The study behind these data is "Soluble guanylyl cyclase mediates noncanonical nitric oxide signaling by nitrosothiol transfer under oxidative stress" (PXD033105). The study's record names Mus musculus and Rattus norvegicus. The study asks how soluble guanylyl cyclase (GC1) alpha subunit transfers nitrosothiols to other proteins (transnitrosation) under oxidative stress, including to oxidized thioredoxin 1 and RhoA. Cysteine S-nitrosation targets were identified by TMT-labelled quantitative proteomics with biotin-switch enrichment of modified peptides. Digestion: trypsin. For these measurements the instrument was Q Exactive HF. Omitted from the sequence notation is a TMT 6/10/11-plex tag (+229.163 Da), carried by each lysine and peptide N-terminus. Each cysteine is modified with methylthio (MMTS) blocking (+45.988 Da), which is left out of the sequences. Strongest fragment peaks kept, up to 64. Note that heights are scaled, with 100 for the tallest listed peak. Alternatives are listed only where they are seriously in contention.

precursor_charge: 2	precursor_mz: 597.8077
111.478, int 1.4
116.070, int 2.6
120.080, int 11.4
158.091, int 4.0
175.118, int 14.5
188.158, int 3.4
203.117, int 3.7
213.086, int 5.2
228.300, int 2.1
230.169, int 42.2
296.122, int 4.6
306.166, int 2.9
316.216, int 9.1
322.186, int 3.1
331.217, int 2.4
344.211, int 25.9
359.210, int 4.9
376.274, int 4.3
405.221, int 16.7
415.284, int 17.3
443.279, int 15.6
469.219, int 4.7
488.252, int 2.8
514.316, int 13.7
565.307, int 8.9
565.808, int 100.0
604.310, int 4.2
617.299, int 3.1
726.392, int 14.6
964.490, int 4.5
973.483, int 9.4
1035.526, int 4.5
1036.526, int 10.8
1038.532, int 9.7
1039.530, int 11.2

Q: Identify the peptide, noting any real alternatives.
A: NVAPDM(ox)FR, probability 99%

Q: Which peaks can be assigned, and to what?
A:
y(1): 175.12
y(2): 322.19
y(3): 469.22
b(1): 344.21
b(2): 443.28
b(3): 514.32
b(5): 726.39
y(1)-NH3: 158.09
y(3)-CH4SO: 405.22
y(5)-CH4SO: 617.30
a(1): 316.22
a(2): 415.28
prec-CH4SO(2+): 565.81
immonium F: 120.08
tag ion: 230.17

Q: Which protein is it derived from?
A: Peptidyl-glycine alpha-amidating monooxygenase (Pam, P97467, Mus musculus), residues 336 to 343; the same sequence is also encoded elsewhere (other genes: 1).

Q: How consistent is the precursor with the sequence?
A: The expected m/z is 597.8106, making the error -4.8 ppm.